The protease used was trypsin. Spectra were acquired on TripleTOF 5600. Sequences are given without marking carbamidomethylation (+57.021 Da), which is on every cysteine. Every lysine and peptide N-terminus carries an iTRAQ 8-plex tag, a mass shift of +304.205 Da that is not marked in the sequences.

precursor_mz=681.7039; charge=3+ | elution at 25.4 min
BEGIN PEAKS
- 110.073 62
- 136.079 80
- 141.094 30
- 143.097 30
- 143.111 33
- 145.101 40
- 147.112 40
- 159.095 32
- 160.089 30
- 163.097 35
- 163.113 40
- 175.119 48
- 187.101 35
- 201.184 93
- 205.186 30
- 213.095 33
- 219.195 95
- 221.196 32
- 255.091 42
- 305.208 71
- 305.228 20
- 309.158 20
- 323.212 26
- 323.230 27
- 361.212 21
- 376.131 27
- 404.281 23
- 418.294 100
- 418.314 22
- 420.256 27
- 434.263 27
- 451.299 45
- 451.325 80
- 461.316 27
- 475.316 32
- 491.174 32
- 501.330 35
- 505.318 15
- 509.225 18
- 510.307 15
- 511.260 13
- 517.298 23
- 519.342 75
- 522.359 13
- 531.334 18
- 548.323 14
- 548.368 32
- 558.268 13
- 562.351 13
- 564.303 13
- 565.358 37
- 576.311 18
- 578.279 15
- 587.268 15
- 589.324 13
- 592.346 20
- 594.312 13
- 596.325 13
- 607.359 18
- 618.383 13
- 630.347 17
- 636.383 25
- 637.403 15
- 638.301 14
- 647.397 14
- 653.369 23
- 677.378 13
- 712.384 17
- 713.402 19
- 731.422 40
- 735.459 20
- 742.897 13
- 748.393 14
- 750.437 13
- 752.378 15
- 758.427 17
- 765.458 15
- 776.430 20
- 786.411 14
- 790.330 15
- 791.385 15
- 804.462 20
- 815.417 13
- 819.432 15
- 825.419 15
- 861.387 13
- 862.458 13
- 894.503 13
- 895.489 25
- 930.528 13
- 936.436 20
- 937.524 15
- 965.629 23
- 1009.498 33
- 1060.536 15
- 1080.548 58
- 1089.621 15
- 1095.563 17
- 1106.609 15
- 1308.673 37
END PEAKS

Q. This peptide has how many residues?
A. 13 residues long.

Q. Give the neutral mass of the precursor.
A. Mass (neutral) 2042.090 Da, computed as (m/z − 1.00728) × 3.

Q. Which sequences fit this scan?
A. LTPDYDALDVANK (confidence 0.99)

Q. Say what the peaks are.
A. 136.079 immonium Y, 418.294 b1, 451.325 y1, 491.174 internal PDYD, 501.330 b2-H2O, 519.342 b2, 565.358 y2, 618.383 y3-H2O, 713.402 b4-H2O, 731.422 b4, 735.459 y4, 894.503 b5, 1009.498 b6, 1080.548 b7, 1308.673 b9

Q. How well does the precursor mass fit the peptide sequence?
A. With a calculated m/z of 681.7121, the error comes to -12.1 ppm.